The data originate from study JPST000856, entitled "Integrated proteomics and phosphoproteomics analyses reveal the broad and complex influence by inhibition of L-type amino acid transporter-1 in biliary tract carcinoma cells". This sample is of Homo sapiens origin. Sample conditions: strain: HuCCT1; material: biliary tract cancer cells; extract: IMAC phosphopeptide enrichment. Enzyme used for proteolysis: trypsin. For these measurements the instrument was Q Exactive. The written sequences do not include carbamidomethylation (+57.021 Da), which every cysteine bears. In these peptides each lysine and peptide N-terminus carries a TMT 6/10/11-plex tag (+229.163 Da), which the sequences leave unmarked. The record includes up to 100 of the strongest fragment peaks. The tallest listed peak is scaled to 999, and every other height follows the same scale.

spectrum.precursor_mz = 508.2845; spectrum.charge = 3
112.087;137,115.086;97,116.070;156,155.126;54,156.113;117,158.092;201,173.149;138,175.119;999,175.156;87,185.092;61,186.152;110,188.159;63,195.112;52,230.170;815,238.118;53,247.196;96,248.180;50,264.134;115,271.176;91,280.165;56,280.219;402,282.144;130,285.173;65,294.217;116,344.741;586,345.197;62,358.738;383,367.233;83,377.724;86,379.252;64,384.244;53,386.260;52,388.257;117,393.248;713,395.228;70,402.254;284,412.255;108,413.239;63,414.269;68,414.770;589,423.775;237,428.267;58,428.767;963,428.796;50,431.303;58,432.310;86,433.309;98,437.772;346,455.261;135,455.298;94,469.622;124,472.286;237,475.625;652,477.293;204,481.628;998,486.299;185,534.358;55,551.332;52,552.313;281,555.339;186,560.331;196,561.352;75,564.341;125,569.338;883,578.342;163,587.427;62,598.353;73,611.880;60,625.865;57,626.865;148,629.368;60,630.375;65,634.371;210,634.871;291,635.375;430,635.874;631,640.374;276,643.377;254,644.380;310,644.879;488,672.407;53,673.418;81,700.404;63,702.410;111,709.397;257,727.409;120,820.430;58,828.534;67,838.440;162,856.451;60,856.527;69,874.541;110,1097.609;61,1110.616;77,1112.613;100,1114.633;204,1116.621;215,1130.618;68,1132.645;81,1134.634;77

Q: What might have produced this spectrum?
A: KES(ph)APPSLR [near certain, 99%]

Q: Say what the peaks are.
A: 112.087 = immonium R-NH3 | 158.092 = y1-NH3 | 175.119 = y1 | 230.170 = cleaved tag | 264.134 = int(PPS-H2O) | 271.176 = y2-NH3 | 282.144 = int(PPS) | 285.173 = y5²⁺ | 294.217 = b1²⁺ | 358.738 = b2²⁺ | 393.248 = b3-H3PO4²⁺ | 395.228 = int(PPSL) | 428.767 = b4-H3PO4²⁺ | 455.261 = y4-NH3 | 472.286 = y4 | 475.625 = p-H3PO4³⁺ | 477.293 = b5-H3PO4²⁺ | 551.332 = y5-H2O | 552.313 = y5-NH3 | 569.338 = y5 | 587.427 = b1 | 640.374 = y6 | 709.397 = y7-H3PO4 | 838.440 = y8-H3PO4 | 856.527 = b4-H3PO4

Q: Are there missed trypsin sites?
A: After K1; 1 in total.